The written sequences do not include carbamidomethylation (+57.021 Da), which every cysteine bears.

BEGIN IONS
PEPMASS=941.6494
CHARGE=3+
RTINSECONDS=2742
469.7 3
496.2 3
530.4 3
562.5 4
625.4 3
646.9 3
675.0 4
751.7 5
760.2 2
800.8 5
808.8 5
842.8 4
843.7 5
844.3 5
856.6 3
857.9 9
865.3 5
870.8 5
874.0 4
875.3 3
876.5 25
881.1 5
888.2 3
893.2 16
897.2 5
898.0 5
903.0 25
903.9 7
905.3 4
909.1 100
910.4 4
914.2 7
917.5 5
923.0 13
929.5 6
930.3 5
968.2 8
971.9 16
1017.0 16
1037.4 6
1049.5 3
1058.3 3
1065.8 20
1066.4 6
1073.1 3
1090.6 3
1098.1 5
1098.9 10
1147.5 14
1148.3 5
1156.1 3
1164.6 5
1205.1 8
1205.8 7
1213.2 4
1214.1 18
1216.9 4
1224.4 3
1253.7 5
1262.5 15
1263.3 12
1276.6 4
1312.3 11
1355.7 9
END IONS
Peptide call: ISVDDYGMDLNS[Phospho]DDS[Phospho]T[Phospho]DDESHPR, likely, 80% or ISVDDYGMDLNS[Phospho]DDS[Phospho]TDDES[Phospho]HPR, unlikely, 15%
From protein: Inner centromere protein (Incenp, Q9WU62)
Measured neutral mass: 2821.926 Da
Assignments, taking the likeliest candidate: 496.2 is y4+, 625.4 is y5+, 800.8 is y12++, 857.9 is y13++, 971.9 is y15++, 1037.4 is y16++, 1065.8 is y17++, 1147.5 is y18++, 1205.1 is y19++, 1262.5 is y20++, 1312.3 is y21++, 1355.7 is y22++, 530.4 is b5+, 469.7 is y8-H3PO4++, 751.7 is y12-H3PO4++, 808.8 is y13-H3PO4++, 865.3 is y14-H3PO4++, 923.0 is y15-H3PO4++, 1017.0 is y17-H3PO4++, 1098.9 is y18-H3PO4++, 646.9 is b12-H3PO4++, 909.1 is p-H3PO4+++

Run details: The sample derives from Mus musculus. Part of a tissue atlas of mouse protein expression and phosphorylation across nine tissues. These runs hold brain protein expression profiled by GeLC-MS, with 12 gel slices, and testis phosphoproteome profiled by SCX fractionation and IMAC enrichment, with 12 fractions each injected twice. Recorded for this sample: run type: fraction series; material: testis; extract: phosphopeptides, SCX-IMAC enrichment; fraction: 2. Digestion of the proteins employed trypsin. Data were collected with CID fragmentation on LTQ Orbitrap. Fragments were measured at unit resolution, so match them within 0.5 m/z.